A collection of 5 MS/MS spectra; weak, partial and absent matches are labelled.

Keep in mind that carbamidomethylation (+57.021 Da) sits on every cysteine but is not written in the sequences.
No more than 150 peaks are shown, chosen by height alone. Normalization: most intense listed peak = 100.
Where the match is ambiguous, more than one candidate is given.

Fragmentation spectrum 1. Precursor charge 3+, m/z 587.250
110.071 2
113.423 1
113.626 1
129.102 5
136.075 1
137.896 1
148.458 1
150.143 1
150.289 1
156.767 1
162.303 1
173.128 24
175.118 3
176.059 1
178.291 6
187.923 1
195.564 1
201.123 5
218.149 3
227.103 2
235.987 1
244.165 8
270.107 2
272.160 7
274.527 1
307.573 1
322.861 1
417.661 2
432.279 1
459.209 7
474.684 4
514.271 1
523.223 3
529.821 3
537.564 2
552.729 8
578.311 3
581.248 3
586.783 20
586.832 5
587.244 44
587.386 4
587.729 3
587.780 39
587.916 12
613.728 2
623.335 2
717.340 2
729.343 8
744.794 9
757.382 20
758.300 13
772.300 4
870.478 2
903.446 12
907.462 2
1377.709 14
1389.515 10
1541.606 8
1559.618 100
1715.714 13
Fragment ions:
m/z 175.118: y(1)+ +R
m/z 729.343: y(6)+
m/z 613.728: y(10)++
m/z 1389.515: y(11)+ +Y
m/z 744.794: y(12)++ +V
m/z 1559.618: y(13)+ +A
m/z 201.123: b(2)+ +TV
m/z 272.160: b(3)+ +A
m/z 1541.606: y(13)-H2O+
m/z 173.128: a(2)+
m/z 244.165: a(3)+
m/z 581.248: precursor-H2O+++
m/z 110.071: imm H
m/z 136.075: imm Y
Top hit: TVAVYSEQDTGQMHR + a calcium ion in place of two protons (+37.947 Da) (site open)
Probability correct: 40%
Lower-ranked matches: none in contention

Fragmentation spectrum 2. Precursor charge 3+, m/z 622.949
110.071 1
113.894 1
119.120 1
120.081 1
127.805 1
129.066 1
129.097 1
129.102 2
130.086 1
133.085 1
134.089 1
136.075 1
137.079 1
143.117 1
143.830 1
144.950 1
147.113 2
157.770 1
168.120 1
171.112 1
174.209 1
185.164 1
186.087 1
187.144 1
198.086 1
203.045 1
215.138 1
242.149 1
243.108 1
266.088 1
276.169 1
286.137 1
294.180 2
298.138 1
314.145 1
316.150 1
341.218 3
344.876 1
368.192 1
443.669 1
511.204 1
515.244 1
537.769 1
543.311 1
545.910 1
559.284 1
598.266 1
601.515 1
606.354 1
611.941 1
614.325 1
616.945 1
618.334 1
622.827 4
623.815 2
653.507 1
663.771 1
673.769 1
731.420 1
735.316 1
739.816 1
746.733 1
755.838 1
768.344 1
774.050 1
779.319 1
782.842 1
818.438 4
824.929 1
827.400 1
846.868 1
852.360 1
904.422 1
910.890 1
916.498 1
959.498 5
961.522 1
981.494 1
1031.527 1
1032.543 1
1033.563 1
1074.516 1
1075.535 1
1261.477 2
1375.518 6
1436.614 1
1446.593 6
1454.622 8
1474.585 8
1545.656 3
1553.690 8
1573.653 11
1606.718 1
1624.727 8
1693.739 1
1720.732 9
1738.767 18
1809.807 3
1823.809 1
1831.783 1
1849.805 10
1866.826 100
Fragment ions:
m/z 147.113: y(1)+ +K
m/z 294.180: y(2)+ +F
m/z 606.354: y(5)+ +NVV
m/z 1454.622: y(12)+
m/z 1553.690: y(13)+ +V
m/z 1624.727: y(14)+ +A
m/z 1738.767: y(15)+ +N
m/z 1809.807: y(16)+ +A
m/z 129.066: b(2)+ +GA
m/z 243.108: b(3)+ +N
m/z 314.145: b(4)+ +A
m/z 1261.477: b(12)+
m/z 1375.518: b(13)+ +N
m/z 1474.585: b(14)+ +V
m/z 1573.653: b(15)+ +V
m/z 1720.732: b(16)+ +F
m/z 129.102: y(1)-H2O+
m/z 130.086: y(1)-NH3+
m/z 276.169: y(2)-H2O+
m/z 1436.614: y(12)-H2O+
m/z 768.344: y(13)-H2O++
m/z 1606.718: y(14)-H2O+
m/z 1446.593: a(14)+
m/z 1545.656: a(15)+
m/z 616.945: precursor-H2O+++
m/z 1866.826: precursor+
m/z 143.117: internal AV-CO
m/z 171.112: internal AV
m/z 186.087: internal AN
m/z 120.081: imm F
m/z 136.075: imm Y
m/z 137.079: imm Y isotope
Top hit: GANAVGYTNYPDNVVFK + a calcium ion in place of two protons (+37.947 Da) (site open)
Probability correct: 90%
Lower-ranked matches: none in contention

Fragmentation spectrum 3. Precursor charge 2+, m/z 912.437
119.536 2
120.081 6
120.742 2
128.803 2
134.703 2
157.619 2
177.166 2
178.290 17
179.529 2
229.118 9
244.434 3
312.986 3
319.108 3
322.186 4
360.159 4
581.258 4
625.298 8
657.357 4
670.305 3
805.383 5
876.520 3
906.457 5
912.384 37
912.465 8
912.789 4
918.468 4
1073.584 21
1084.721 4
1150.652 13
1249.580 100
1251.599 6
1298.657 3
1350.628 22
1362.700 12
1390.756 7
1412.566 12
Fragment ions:
m/z 322.186: y(2)+ +FR
m/z 1249.580: y(11)+
m/z 625.298: y(11)++
m/z 1350.628: y(12)+ +T
m/z 229.118: b(2)+ +EV
m/z 360.159: b(3)+ +M
m/z 120.081: imm F
Top hit: EVMLTPASQNDLSDFR at M+1
Probability correct: 85%
Lower-ranked matches: none in contention
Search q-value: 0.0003

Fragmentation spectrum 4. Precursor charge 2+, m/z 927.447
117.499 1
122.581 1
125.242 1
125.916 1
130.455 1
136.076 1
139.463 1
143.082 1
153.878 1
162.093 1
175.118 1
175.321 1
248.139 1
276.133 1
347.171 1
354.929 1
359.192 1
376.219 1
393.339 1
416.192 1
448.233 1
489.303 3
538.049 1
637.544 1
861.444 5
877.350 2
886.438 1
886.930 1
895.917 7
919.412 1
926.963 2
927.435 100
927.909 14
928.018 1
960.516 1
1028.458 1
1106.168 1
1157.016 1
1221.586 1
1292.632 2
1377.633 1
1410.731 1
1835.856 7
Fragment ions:
m/z 376.219: y(3)+ +QTK
m/z 489.303: y(4)+ +I
m/z 861.444: y(7)+ +GPW[Dioxidation]
m/z 960.516: y(8)+ +V
m/z 1221.586: y(10)+ +NM[Oxidation]
m/z 1292.632: y(11)+ +A
m/z 276.133: b(2)+ +QF
m/z 347.171: b(3)+ +A
m/z 359.192: y(3)-NH3+
m/z 416.192: b(4)-H2O+
m/z 877.350: b(8)-NH3+
m/z 248.139: a(2)+
Top hit: QFASQANM[Oxidation]VGPW[Dioxidation]IQTK
Probability correct: 85%
Lower-ranked matches: none in contention
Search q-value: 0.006

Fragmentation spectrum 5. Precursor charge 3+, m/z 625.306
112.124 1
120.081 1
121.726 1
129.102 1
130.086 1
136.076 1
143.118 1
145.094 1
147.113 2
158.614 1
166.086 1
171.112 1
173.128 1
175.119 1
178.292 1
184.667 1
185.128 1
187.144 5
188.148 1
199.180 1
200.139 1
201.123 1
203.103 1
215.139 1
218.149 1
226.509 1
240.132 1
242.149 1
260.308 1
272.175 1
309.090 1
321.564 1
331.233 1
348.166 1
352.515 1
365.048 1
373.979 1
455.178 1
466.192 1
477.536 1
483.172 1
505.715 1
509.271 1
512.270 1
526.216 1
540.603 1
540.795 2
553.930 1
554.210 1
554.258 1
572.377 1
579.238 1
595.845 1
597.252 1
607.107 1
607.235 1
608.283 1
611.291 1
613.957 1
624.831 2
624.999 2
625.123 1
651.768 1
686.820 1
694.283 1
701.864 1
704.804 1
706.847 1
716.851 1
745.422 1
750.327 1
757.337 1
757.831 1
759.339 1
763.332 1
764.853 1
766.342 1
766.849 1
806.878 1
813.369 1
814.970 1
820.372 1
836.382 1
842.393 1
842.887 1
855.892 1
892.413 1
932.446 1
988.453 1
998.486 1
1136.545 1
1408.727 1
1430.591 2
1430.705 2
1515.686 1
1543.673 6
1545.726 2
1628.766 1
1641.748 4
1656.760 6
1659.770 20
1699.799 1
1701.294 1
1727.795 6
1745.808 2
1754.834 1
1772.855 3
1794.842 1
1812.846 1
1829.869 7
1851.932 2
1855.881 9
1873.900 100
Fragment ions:
m/z 147.113: y(1)+ +K
m/z 218.149: y(2)+ +A
m/z 331.233: y(3)+ +I
m/z 572.377: y(5)+ +QL
m/z 1408.727: y(11)+
m/z 1545.726: y(12)+ +D[Cation:Na]
m/z 1659.770: y(13)+ +N
m/z 553.930: y(13)+++
m/z 1772.855: y(14)+ +L
m/z 215.139: b(2)+ +TL
m/z 466.192: b(4)+ +ND[Cation:Na]
m/z 505.715: b(8)++
m/z 651.768: b(10)++ +YE
m/z 1430.591: b(11)+ +Q
m/z 1543.673: b(12)+ +L
m/z 1656.760: b(13)+ +I
m/z 1727.795: b(14)+ +A
m/z 129.102: y(1)-H2O+
m/z 130.086: y(1)-NH3+
m/z 200.139: y(2)-H2O+
m/z 201.123: y(2)-NH3+
m/z 764.853: y(12)-NH3++
m/z 1641.748: y(13)-H2O+
m/z 1754.834: y(14)-H2O+
m/z 763.332: b(12)-H2O++
m/z 820.372: b(13)-NH3++
m/z 855.892: b(14)-NH3++
m/z 187.144: a(2)+
m/z 1515.686: a(12)+
m/z 1628.766: a(13)+
m/z 1699.799: a(14)+
m/z 1873.900: precursor+
m/z 136.076: imm Y
m/z 188.148: a(2)+ isotope
Top hit: TLNDMRQEYEQLIAK, carrying a sodium ion in place of a proton (+21.982 Da) at an undetermined site
Probability correct: 90%
Lower-ranked matches: none in contention

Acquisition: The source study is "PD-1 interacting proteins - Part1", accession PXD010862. Origin (species): Mus musculus. Protease used: trypsin. Instrument | Orbitrap Fusion Lumos. Note that fragments of known charge are reported as if singly charged.